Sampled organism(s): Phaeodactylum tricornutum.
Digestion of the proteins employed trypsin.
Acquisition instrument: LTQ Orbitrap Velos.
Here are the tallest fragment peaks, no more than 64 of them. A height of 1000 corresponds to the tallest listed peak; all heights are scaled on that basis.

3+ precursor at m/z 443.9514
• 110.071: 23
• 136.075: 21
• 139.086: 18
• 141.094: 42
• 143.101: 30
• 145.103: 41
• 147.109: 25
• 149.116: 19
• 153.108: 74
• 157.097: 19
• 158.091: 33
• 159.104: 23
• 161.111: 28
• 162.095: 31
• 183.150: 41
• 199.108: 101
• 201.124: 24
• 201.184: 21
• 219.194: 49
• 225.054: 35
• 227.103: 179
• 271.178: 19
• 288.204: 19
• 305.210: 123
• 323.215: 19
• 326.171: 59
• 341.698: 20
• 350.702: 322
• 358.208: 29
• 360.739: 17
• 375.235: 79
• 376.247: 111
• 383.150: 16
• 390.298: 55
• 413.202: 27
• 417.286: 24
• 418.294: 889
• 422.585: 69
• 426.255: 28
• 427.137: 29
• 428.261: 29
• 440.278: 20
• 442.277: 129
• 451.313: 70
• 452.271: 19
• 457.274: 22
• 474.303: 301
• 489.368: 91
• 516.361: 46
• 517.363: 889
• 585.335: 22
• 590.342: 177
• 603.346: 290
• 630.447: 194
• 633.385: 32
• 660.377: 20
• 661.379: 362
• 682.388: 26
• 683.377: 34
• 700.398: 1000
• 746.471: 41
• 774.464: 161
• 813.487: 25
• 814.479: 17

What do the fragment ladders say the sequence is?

The precursor is at m/z 443.9514, its charge is 3+, and its neutral mass is 1328.832 Da.

y series (read from the C-terminus; start 19.018, water plus a proton):
y2 288.204: +269.186 = maybe L/I + R; order not shown
y3 375.235: +87.031 = S
y4 474.303: +99.068 = V
y5 603.346: +129.043 = E
y6 700.398: +97.052 = P
y7 813.487: +113.089 = L/I
Remainder from the last y ion to MH+: 516.35 = maybe L/I + V, after taking off the terminal +304.21; order not shown

b-ion series, N-terminus onward, starting at 1.007 (a proton):
b1 418.294: +417.287 = L/I with the terminal +304.21
b2 517.363: +99.069 = V
b3 630.447: +113.084 = L/I

What the steps support is (itraq8)-LVLPEVS(269.186 Da); they leave the rest open. L is written for L/I.

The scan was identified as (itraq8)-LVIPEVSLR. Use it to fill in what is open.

LR accounts for the 269.186 gap (calc. 269.185).
The peptide's calculated mass is 1328.833 Da.

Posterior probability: 0.99
Fragment ions: 288.204: y2+; 375.235: y3+; 474.303: y4+; 603.346: y5+; 700.398: y6+; 350.702: y6++; 813.487: y7+; 418.294: b1+; 517.363: b2+; 630.447: b3+; 158.091: y1-NH3+; 271.178: y2-NH3+; 358.208: y3-NH3+; 457.274: y4-NH3+; 585.335: y5-H2O+; 682.388: y6-H2O+; 683.377: y6-NH3+; 341.698: y6-H2O++; 390.298: a1+; 489.368: a2+; 199.108: int PE-CO; 201.124: int SL; 227.103: int PE; 326.171: int PEV; 413.202: int PEVS; 305.210: intact tag